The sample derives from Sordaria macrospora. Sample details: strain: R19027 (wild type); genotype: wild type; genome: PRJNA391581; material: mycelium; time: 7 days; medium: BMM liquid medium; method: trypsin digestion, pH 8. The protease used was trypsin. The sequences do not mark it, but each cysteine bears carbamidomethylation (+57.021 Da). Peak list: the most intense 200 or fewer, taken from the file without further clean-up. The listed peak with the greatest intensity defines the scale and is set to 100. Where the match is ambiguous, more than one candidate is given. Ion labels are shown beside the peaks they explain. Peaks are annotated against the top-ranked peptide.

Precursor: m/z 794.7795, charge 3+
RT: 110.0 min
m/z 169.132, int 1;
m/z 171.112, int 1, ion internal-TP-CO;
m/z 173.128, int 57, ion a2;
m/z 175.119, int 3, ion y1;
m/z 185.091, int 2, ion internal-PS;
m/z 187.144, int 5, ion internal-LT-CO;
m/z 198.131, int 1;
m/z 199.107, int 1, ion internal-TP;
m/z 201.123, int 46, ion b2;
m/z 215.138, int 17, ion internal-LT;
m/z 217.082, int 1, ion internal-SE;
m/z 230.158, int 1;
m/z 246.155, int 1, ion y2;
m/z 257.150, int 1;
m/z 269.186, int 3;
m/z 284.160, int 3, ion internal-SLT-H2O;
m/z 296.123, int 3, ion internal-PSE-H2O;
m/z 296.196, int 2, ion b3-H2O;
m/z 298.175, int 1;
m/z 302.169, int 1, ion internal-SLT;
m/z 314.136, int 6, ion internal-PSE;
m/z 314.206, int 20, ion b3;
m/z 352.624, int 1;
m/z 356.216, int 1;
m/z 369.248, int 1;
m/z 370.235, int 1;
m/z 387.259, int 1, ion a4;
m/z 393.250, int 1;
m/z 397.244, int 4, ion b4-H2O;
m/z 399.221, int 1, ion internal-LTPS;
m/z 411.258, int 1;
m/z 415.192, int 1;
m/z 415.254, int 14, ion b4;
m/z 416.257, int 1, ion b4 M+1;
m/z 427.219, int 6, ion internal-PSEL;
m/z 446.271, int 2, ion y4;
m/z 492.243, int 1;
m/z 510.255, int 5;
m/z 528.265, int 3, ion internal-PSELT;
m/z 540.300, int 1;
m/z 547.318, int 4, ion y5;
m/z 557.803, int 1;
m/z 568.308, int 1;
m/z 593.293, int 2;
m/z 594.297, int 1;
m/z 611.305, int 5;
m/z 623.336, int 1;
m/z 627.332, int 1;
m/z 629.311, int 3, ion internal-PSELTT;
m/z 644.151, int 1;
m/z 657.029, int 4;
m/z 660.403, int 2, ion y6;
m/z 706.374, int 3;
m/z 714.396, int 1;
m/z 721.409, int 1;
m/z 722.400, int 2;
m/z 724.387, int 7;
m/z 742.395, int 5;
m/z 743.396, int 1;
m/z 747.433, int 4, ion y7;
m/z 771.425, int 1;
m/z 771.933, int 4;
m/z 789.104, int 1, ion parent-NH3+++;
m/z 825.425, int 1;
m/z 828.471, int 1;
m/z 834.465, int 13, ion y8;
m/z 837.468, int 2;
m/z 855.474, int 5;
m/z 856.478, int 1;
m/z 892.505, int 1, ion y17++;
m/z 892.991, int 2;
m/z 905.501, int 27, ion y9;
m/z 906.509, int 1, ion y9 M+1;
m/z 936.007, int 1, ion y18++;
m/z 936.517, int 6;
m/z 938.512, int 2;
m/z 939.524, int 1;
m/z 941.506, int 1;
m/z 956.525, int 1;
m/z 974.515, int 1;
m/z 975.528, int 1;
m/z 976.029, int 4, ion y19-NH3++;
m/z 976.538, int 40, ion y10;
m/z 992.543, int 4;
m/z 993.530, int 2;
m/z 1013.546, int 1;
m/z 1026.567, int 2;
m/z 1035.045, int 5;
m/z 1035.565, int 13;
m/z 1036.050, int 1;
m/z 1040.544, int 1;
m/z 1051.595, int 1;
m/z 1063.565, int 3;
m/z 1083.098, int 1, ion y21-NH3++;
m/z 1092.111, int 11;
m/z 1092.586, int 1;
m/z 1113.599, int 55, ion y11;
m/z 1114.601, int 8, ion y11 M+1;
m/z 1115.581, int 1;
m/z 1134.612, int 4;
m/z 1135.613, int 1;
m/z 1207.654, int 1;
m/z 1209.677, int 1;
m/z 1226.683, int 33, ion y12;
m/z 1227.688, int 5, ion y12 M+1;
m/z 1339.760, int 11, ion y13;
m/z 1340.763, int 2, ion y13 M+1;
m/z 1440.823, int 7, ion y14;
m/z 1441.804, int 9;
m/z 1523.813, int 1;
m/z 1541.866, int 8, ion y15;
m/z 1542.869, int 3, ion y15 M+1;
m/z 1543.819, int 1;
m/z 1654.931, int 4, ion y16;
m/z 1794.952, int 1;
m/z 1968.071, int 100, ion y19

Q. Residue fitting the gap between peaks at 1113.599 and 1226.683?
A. gap=113.084; residue=leucine or isoleucine (L/I); residue mass=113.084

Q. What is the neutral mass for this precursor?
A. Take the m/z, subtract 1.00728, multiply what remains by 3, and you get 2381.317 Da.

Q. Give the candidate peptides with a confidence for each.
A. SILTPSELTTLLHAASSLTSLAR
Chance of being right: 99%

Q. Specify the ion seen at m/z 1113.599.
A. Ion: y11. m/z: 1113.599. Corresponds to the last 11 residues (HAASSLTSLAR), charge 1+.

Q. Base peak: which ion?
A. m/z 1968.071 is assigned as y19, that is, the last 19 residues (PSELTTLLHAASSLTSLAR), charge 1+.

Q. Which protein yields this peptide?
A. Phytanoyl-CoA dioxygenase family protein (SMACR_03481, A0A8S8ZXQ5), residues 27 to 49.

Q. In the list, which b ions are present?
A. b2, b3 and b4.